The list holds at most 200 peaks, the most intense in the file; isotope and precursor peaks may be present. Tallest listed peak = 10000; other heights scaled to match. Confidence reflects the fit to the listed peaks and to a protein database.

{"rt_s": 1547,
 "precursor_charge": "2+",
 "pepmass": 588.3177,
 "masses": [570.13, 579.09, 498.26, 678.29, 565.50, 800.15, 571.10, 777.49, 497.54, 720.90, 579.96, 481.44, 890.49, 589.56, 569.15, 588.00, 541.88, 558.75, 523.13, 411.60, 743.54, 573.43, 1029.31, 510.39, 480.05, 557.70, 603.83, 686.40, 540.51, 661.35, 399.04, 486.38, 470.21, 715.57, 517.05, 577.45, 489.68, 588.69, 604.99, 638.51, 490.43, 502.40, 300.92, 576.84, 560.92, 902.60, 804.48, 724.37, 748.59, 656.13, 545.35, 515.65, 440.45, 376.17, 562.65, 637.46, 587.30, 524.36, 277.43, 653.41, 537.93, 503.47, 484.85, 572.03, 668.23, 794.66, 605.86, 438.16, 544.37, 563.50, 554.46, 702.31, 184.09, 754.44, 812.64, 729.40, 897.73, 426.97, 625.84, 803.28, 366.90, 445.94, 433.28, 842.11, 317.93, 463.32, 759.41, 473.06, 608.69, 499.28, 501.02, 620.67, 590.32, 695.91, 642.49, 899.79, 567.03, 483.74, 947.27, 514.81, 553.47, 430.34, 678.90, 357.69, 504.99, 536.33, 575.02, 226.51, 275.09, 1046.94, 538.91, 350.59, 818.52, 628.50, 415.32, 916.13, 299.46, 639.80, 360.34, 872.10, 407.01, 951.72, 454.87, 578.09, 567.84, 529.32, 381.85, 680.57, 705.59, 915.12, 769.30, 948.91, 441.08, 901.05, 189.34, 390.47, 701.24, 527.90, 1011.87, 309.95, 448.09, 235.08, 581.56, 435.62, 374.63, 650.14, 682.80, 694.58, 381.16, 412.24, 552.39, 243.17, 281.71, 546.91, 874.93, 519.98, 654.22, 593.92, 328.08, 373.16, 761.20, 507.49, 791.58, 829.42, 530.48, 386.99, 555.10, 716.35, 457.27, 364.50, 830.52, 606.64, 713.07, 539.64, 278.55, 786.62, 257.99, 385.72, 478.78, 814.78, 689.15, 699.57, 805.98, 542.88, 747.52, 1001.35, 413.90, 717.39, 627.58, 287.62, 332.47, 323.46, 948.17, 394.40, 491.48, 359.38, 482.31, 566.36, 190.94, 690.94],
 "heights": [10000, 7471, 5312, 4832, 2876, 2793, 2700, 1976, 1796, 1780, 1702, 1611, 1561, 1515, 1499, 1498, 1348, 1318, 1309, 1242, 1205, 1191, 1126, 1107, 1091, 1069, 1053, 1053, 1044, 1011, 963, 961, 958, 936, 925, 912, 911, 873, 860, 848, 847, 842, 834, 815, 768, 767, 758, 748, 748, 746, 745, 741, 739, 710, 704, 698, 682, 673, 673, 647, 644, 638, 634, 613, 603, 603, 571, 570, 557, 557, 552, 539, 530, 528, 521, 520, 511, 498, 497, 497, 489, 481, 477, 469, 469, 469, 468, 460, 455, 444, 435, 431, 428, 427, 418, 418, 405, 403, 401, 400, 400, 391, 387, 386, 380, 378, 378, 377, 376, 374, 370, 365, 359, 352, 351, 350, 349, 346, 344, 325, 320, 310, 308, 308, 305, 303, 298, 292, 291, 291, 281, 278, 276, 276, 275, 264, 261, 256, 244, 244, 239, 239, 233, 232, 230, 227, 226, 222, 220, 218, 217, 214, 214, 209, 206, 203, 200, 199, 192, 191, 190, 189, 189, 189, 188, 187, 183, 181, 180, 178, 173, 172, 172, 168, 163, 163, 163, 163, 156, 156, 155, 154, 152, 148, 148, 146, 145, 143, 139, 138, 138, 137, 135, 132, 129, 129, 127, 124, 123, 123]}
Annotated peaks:
275.09	y2 +QK
376.17	y3 +T
433.28	y4 +G
678.29	y7 +STG
777.49	y8 +V
890.49	y9 +L
510.39	y10++ +E
399.04	b4
498.26	b5 +V
686.40	b7 +ST
743.54	b8 +G
1029.31	b11 +GTQ
661.35	y7-NH3
381.16	b4-H2O
470.21	a5
579.09	precursor-H2O++
499.28	b5 13C
Top candidate: GVELVSTGGTQK (firm)
PTMs: none
Elemental formula: C49H86N14O19
Mass error: +1.3 ppm

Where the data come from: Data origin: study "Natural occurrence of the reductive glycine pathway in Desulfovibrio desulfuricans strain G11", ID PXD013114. The specimen is from Desulfovibrio falkowii. Conditions of this sample: strain: G11 (DSM 7057); material: cells; medium: heterotrophic (acetate/H2/CO2/sulphate); time: late exponential phase. The digesting enzyme was trypsin. Instrument used: LTQ Orbitrap. Fragmentation used: CID. Fragment masses are of low resolution, good to about 0.5 m/z.